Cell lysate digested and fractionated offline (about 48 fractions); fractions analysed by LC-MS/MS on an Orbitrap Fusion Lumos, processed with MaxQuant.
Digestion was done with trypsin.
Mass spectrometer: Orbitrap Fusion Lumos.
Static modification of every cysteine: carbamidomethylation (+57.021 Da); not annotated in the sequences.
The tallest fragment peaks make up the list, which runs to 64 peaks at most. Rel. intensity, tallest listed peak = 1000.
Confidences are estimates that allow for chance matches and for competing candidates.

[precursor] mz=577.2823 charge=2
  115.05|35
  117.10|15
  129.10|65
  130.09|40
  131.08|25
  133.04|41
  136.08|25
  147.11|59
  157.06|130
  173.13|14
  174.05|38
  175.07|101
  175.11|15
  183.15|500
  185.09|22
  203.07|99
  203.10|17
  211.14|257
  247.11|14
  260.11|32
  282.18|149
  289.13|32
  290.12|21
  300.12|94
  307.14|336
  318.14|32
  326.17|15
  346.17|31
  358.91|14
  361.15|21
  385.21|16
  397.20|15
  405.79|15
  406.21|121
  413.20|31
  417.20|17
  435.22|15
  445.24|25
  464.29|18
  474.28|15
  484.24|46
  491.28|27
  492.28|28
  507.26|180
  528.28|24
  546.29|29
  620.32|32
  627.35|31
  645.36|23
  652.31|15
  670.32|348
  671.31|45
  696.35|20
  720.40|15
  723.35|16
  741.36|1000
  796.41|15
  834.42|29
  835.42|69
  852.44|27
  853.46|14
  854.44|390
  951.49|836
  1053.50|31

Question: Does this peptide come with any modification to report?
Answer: No, none.

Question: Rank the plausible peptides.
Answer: SDPLAYTVCK
Estimated confidence: very high, 99%

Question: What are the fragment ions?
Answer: 741.36 is y6, 951.49 is y8, 183.15 is internal-PL-CO, 854.44 is y7, 670.32 is y5, 307.14 is y2, 211.14 is internal-PL, 507.26 is y4, 282.18 is internal-PLA, 406.21 is y3, 175.07 is a2, 203.07 is b2, 300.12 is b3, 129.10 is y1-H2O, 147.11 is y1, 484.24 is b5, 133.04 is immonium C(cam), 130.09 is y1-NH3, 289.13 is y2-H2O, 260.11 is internal-VC, 413.20 is b4, 546.29 is internal-PLAYT, 136.08 is immonium Y, 445.24 is internal-PLAY, 290.12 is y2-NH3, 361.15 is internal-TVC, 385.21 is a4, 723.35 is y6-H2O, 652.31 is y5-H2O, 326.17 is internal-DPL, 435.22 is internal-AYTV

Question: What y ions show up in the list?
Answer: y1, y2, y3, y4, y5, y6, y7 and y8.

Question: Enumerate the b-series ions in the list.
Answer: b2, b3, b4 and b5.

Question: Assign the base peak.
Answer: The annotation at m/z 741.36 is y6, which stands for the last 6 residues (AYTVCK), charge 1+.